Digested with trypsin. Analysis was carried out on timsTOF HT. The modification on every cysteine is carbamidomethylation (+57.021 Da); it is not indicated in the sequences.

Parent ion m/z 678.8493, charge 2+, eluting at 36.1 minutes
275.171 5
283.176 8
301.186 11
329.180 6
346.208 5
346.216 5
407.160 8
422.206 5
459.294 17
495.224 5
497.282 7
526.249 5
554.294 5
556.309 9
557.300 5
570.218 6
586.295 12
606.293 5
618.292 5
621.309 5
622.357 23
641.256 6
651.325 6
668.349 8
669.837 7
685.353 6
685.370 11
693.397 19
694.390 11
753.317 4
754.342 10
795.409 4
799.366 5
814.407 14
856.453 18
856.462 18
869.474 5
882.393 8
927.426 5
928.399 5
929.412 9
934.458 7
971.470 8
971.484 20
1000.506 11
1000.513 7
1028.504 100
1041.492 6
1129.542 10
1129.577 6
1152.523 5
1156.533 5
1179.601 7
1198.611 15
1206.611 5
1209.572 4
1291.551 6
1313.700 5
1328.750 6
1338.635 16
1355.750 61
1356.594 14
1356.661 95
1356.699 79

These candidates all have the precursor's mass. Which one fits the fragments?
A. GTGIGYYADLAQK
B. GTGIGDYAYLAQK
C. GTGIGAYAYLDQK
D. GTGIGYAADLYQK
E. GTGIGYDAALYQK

Option B.

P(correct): 0.99
Ion assignments: 275.17 is y2, 301.19 is a4, 329.18 is b4, 346.21 is y3, 459.29 is y4, 622.36 is y5, 669.84 is parent-H2O++, 693.40 is y6, 856.45 is y7, 971.48 is y8, 1028.50 is y9, 1198.61 is y11